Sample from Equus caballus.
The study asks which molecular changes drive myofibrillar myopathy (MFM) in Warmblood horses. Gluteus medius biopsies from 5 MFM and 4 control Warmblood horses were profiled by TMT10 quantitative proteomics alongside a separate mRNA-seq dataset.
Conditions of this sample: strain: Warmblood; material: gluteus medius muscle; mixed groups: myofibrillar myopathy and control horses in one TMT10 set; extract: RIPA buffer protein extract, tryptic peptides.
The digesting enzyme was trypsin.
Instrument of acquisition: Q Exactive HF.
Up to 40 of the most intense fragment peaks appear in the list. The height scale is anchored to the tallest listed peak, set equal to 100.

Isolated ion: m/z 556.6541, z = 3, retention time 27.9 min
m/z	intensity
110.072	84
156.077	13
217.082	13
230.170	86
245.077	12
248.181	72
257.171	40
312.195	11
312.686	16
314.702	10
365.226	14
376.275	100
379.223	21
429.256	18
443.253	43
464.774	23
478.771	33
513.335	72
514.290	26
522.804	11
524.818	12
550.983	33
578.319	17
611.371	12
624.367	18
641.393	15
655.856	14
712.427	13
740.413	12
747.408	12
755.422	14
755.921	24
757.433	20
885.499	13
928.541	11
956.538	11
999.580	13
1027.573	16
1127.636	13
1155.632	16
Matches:
#1 [TMT6plex]-RLEEQAAQHK[TMT6plex], high
Formula: C66[13C]8H124N20[15N]2O21 | Monoisotopic mass: 1666.9520 Da | Matched intensity: 74% | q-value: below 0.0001 | Protein: Plectin (PLEC, A0A9L0RSR0) | Location: 2109-2118 | Species: Equus caballus | Stretches of unproven order: R1-E3
Peaks accounted for:
110.072	84	immonium H
156.077	13	unknown
217.082	13	unknown
230.170	86	intact tag
245.077	12	unknown
248.181	72	unknown
257.171	40	y(2)^2
312.195	11	unknown
312.686	16	y(3)-NH3^2
314.702	10	b(3)^2
365.226	14	unknown
376.275	100	y(1)
379.223	21	b(4)^2
429.256	18	unknown
443.253	43	b(5)^2
464.774	23	unknown
478.771	33	b(6)^2
513.335	72	y(2)
514.290	26	b(7)^2
522.804	11	unknown
524.818	12	unknown
550.983	33	p-NH3^3
578.319	17	b(8)^2
611.371	12	b(3)-NH3
624.367	18	y(3)-NH3
641.393	15	y(3)
655.856	14	unknown
712.427	13	y(4)
740.413	12	b(4)-NH3
747.408	12	unknown
755.422	14	unknown
755.921	24	unknown
757.433	20	b(4)
885.499	13	b(5)
928.541	11	a(6)
956.538	11	b(6)
999.580	13	a(7)
1027.573	16	b(7)
1127.636	13	a(8)
1155.632	16	b(8)